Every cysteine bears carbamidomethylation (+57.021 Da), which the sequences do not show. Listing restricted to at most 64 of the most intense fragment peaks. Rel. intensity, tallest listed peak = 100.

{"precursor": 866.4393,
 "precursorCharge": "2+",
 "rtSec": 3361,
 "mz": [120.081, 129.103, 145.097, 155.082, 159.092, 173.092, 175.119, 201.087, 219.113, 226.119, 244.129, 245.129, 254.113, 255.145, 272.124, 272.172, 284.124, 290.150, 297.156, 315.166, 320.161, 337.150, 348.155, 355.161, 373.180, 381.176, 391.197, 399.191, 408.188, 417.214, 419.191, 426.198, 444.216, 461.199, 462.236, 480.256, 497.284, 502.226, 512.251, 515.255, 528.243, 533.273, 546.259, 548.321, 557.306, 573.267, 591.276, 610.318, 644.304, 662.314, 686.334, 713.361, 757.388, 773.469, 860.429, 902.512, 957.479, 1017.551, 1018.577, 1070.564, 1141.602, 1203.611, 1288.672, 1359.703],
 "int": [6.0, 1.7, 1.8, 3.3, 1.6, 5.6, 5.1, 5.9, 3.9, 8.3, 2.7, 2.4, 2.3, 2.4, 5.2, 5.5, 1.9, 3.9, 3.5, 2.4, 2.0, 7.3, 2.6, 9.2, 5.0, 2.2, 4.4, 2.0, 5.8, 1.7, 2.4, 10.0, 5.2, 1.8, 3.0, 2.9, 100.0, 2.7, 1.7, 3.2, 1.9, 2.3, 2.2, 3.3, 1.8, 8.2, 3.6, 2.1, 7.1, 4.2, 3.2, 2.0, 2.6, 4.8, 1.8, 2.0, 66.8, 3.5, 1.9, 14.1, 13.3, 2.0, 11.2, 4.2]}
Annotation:
175.119	y1
272.172	y2
497.284	y5
713.361	y7
860.429	y8
957.479	y9
1070.564	y10
1141.602	y11
1288.672	y12
1359.703	y13
201.087	b2
272.124	b3
591.276	b6
662.314	b7
255.145	y2-NH3
480.256	y5-NH3
254.113	b3-H2O
355.161	b4-H2O
426.198	b5-H2O
573.267	b6-H2O
644.304	b7-H2O
757.388	b8-H2O
173.092	a2
244.129	a3
155.082	PG internal
219.113	AF internal
226.119	PGA internal
245.129	PF internal
290.150	AFA internal
315.166	AATA internal
320.161	TAF internal
391.197	ATAF internal
120.081	immonium F
Peptide: EAATAFALPFTDPGAPR
Confidence: almost certain, 99%
Other candidates: none found
PTMs: none; Calculated monoisotopic mass: 1730.8628 Da; Bonds covered: 12 of 16; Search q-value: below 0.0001; Protein: Phenylalanine--tRNA ligase beta subunit (pheT, Q0RFA4); Protein's organism: Frankia alni; Order taken from the database: E1-A2, T11-D12, P13-A15

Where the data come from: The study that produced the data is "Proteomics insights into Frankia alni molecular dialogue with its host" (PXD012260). Biological source: Frankia alni ACN14a. Sample details: strain: ACN14a. The protein sample was treated with trypsin for digestion. The mass spectrometer was Q Exactive.